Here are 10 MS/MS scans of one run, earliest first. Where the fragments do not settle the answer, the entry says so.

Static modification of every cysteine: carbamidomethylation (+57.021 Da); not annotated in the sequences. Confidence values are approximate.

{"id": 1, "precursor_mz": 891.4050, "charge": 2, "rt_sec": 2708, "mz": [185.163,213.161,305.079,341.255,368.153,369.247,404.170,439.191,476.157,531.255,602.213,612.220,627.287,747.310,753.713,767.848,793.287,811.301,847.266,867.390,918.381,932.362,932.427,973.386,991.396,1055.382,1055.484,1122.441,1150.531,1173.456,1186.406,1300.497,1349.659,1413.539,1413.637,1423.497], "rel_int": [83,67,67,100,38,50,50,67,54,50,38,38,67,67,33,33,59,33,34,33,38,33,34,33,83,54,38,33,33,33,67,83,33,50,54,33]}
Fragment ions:
y(7): 811.301
y(9) +ED: 1055.382
y(10) +M: 1186.406
y(11) +N: 1300.497
y(12) +L: 1413.539
b(2) +LV: 213.161
b(4) +GV: 369.247
y(7)-CH4SO: 747.310
y(7)-H2O: 793.287
a(2): 185.163
a(4): 341.255
Matches:
#1 LVGVLNMEDESGM[+15.9949]DEK [0.90]

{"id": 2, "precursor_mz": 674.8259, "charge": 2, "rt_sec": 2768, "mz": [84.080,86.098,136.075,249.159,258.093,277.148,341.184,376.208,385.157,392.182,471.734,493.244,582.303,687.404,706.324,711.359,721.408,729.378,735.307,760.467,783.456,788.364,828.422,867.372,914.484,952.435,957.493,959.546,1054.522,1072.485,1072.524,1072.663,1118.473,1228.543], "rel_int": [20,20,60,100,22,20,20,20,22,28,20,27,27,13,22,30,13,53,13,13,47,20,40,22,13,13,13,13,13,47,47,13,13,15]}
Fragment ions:
y(6): 582.303
y(7) +F: 729.378
y(8) +V: 828.422
y(9) +E: 957.493
y(10) +D: 1072.485
b(2) +YI: 277.148
b(3) +D: 392.182
y(7)-H2O: 711.359
y(10)-H2O: 1054.522
a(2): 249.159
Imm-K-NH3: 84.080
Imm-L/I: 86.098
Imm-Y: 136.075
Matches:
#1 YIDEVFSAGYGK [0.90]

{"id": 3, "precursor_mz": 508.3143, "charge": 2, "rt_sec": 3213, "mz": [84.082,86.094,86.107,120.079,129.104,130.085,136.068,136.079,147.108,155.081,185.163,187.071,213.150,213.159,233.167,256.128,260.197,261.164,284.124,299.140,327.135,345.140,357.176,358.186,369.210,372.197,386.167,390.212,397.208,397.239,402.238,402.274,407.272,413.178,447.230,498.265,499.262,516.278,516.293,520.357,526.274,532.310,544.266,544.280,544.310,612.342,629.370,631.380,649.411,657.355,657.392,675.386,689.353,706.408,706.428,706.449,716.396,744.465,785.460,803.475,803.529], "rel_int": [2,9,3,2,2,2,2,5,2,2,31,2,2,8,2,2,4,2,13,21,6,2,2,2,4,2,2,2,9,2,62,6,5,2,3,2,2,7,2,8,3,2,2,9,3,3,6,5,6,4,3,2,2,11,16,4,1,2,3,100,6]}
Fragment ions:
y(1) +K: 147.108
y(2) +L: 260.197
y(3) +F: 407.272
y(4) +L: 520.357
y(5) +E: 649.411
y(6) +G: 706.408
y(7) +P: 803.475
y(7)^2: 402.238
b(2) +LV: 213.159
y(1)-H2O: 129.104
y(1)-NH3: 130.085
y(5)-H2O: 631.380
y(7)-H2O: 785.460
a(2): 185.163
internal-PG: 155.081
internal-GE: 187.071
internal-LF-CO: 233.167
internal-LF: 261.164
internal-PGE: 284.124
internal-PGEL: 397.208
internal-GELF: 447.230
internal-PGELF: 544.280
internal-PGELFL: 657.355
Imm-K-NH3: 84.082
Imm-L/I: 86.094
Imm-F: 120.079
Matches:
#1 LVPGELFLK [0.99]

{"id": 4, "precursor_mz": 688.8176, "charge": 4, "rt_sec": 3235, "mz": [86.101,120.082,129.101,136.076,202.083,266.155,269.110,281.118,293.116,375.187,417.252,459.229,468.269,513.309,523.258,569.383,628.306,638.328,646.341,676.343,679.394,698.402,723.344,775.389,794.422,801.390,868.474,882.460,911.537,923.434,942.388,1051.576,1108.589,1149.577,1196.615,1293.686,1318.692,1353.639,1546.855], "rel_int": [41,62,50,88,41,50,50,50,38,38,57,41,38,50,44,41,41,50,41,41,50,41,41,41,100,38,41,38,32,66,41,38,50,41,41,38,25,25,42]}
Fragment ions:
y(3) +EIR: 417.252
y(5) +VY: 679.394
y(6) +D: 794.422
y(8) +KE: 1051.576
y(9) +G: 1108.589
y(11)^2 +NE: 676.343
Imm-L/I: 86.101
Imm-F: 120.082
Imm-Y: 136.076
Matches:
#1 ESQDYMHFLLHNEGKEDVYEIR [0.90]

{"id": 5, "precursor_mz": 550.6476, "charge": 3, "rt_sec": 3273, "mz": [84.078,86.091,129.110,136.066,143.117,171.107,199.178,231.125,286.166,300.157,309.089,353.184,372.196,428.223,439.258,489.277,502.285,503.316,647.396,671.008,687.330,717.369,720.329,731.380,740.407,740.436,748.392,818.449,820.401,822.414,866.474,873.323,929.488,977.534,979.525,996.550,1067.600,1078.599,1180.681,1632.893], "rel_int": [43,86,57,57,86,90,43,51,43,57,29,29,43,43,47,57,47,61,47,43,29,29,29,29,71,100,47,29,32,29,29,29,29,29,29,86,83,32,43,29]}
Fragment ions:
y(5): 503.316
y(9): 996.550
y(10) +A: 1067.600
y(11) +L: 1180.681
y(12)^2 +L: 647.396
y(14)^2 +GE: 740.407
b(2) +AV: 171.107
y(9)-NH3: 979.525
y(14)-H2O^2: 731.380
a(2): 143.117
internal-GEL: 300.157
Matches:
#1 AVGELLANELHSGLVK [0.90]

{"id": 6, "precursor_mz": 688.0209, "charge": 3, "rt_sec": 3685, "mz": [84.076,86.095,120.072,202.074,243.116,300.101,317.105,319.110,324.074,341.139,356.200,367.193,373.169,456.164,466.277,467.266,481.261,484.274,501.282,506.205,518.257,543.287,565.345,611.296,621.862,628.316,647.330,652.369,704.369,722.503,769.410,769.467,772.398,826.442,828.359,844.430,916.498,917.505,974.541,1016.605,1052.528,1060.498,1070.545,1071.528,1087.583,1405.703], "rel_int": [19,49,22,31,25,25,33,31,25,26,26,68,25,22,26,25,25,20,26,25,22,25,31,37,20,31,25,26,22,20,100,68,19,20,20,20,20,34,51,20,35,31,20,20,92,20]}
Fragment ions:
y(3) +GYK: 367.193
y(4) +V: 466.277
y(5) +V: 565.345
y(7) +GF: 769.410
y(8) +F: 916.498
y(10) +NG: 1087.583
b(6): 628.316
y(10)-NH3: 1070.545
b(6)-NH3: 611.296
b(8)-H2O: 844.430
b(10)-H2O: 1071.528
internal-AING: 356.200
Imm-L/I: 86.095
Matches:
#1 GLSNQQYAINGFGFVVGYK [0.90]

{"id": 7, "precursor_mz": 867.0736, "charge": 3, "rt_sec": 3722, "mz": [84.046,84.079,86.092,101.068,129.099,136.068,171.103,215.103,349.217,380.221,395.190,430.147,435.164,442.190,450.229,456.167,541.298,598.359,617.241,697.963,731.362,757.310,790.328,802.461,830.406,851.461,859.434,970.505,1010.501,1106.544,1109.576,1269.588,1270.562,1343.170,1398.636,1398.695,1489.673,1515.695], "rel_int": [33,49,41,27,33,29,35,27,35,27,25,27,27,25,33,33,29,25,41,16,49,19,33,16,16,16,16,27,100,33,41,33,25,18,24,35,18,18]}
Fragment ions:
y(4): 450.229
y(9): 1010.501
y(10) +V: 1109.576
y(11) +C: 1269.588
y(12) +E: 1398.636
b(5): 541.298
y(2)-NH3^2: 101.068
Imm-E-H2O: 84.046
Matches:
#1 GLQLECINCLECVDACTITMAK [0.90]

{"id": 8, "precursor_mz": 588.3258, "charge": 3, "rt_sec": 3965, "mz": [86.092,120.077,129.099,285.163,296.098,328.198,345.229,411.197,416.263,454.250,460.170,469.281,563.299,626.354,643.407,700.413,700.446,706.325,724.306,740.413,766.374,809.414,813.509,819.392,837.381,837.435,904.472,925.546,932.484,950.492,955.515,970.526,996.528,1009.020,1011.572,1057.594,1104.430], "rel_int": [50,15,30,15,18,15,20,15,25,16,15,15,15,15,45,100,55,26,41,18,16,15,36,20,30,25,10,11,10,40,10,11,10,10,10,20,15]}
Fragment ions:
y(3) +GLR: 345.229
y(4) +A: 416.263
y(7) +GGL: 643.407
y(8) +G: 700.413
y(9) +I: 813.509
b(6): 724.306
b(7) +L: 837.381
b(8) +I: 950.492
y(3)-NH3: 328.198
y(6)-NH3^2: 285.163
y(7)-NH3: 626.354
y(15)-NH3^2: 766.374
b(7)-H2O: 819.392
b(8)-H2O: 932.484
Matches:
#1 ITYCDALIIGGGLAGLR [0.90]

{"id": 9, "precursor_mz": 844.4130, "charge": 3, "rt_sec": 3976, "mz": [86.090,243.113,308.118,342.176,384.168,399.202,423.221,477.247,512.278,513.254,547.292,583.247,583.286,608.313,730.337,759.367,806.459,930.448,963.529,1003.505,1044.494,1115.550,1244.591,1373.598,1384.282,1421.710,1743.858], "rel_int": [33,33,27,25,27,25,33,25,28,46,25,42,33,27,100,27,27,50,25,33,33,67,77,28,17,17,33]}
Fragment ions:
y(3) +FEK: 423.221
y(4) +C: 583.247
y(5) +F: 730.337
y(7) +SI: 930.448
y(8) +N: 1044.494
y(9) +A: 1115.550
y(10) +E: 1244.591
b(12): 1003.505
Matches:
#1 MGVSSGSGIGGLGNIEANSIFCFEK [0.90]

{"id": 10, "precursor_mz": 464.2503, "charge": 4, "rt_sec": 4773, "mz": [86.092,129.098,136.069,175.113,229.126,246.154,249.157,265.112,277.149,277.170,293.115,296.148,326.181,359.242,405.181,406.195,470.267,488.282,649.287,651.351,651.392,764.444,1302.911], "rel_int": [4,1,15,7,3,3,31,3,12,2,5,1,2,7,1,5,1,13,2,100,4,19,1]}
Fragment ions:
y(4)^2: 277.149
b(2) +LD: 229.126
b(10)^2: 651.351
internal-EY: 293.115
internal-IEY: 406.195
Matches:
#1 LDIEYHNIFRKDYK [0.30]
#2 LDIEYHNLFRKDYK [0.30]
#3 anything else [0.40]

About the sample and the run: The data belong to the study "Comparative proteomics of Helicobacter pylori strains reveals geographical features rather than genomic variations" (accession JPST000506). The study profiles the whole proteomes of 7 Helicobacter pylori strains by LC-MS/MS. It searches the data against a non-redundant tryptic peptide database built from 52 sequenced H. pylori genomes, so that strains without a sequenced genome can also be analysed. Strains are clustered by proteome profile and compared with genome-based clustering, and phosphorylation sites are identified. Experimental condition: organism: Helicobacter pylori. The peptides come from proteins digested with trypsin.